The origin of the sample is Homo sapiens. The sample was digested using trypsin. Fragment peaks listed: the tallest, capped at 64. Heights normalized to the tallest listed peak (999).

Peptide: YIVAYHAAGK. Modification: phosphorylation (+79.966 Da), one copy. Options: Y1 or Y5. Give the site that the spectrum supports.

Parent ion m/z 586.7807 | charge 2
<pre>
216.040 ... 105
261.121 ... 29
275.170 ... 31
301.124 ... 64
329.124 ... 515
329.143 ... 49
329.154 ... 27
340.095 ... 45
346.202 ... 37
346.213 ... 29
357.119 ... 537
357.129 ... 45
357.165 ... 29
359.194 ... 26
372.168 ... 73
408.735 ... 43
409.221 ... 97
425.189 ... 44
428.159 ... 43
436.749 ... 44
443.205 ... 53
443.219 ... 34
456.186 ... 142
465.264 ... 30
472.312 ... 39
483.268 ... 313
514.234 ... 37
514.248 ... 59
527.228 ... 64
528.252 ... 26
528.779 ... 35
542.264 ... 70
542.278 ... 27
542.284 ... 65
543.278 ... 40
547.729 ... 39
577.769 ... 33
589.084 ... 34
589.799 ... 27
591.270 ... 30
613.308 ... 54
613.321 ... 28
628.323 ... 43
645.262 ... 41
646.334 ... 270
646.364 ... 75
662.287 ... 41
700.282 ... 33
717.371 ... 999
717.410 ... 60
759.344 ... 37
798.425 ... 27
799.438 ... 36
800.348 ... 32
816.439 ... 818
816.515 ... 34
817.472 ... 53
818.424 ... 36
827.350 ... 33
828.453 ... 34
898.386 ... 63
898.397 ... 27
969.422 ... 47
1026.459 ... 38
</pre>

With the modification on Y1 there is a fit to b2 at 357.119, y7 at 717.371 and y8 at 816.439; with it on Y5 there is not. The modification sits at Y1, so the peptide is Y(ph)IVAYHAAGK.

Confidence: secure
Annotation: y3 +AGK at 275.17 | y4 +A at 346.21 | y5 +H at 483.27 | y6 +Y at 646.33 | y7 +A at 717.37 | y7(2+) at 359.19 | y8 +V at 816.44 | y9(2+) +I at 465.26 | b2 +Y(ph)I at 357.12 | b3 +V at 456.19 | b4 +A at 527.23 | b6 +YH at 827.35 | b7 +A at 898.39 | b8 +A at 969.42 | b9 +G at 1026.46 | a1 at 216.04 | a2 at 329.12 | p-H2O(2+) at 577.77 | int. AYH at 372.17 | int. AYHA at 443.21